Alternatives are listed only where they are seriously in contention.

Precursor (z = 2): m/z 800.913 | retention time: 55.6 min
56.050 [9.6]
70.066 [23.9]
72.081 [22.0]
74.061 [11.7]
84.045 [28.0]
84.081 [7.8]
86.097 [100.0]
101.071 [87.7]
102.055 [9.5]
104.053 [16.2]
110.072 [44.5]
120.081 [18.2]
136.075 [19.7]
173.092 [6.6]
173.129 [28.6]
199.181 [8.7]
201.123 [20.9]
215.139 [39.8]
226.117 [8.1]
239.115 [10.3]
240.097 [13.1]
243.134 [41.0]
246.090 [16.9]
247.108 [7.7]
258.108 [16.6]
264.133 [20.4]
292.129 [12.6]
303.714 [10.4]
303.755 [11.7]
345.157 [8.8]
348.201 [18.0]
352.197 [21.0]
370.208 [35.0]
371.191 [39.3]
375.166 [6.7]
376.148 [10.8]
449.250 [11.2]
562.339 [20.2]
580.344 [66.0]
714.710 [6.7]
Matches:
#1 IEQYTEGTVPLHTL: 60%
Peak labels:
56.050 [9.6] = none
70.066 [23.9] = immonium P
72.081 [22.0] = immonium V
74.061 [11.7] = immonium T
84.045 [28.0] = immonium E-H2O
84.081 [7.8] = none
86.097 [100.0] = immonium L/I
101.071 [87.7] = immonium Q
102.055 [9.5] = immonium E
104.053 [16.2] = none
110.072 [44.5] = immonium H
120.081 [18.2] = none
136.075 [19.7] = immonium Y
173.092 [6.6] = none
173.129 [28.6] = int(TV-CO)
199.181 [8.7] = none
201.123 [20.9] = int(TV)
215.139 [39.8] = a2
226.117 [8.1] = none
239.115 [10.3] = int(HT)
240.097 [13.1] = int(EQ-H2O)
243.134 [41.0] = b2
246.090 [16.9] = none
247.108 [7.7] = none
258.108 [16.6] = int(EQ)
264.133 [20.4] = int(QY-CO)
292.129 [12.6] = int(QY)
303.714 [10.4] = none
303.755 [11.7] = none
345.157 [8.8] = none
348.201 [18.0] = int(PLH)
352.197 [21.0] = y3-H2O
370.208 [35.0] = y3
371.191 [39.3] = b3
375.166 [6.7] = none
376.148 [10.8] = none
449.250 [11.2] = int(PLHT)
562.339 [20.2] = y5-H2O
580.344 [66.0] = y5
714.710 [6.7] = none

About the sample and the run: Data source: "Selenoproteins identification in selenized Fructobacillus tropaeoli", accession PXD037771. Source organism: Fructobacillus tropaeoli. Recorded for this sample: strain: CRL 2034; material: cell-free extract; medium: MRSf; time: 24 h growth; extract: size-exclusion chromatography selenium peak fraction, trypsin digest. Digestion was done with trypsin. MS2 spectra: HCD, acquired on Q Exactive HF.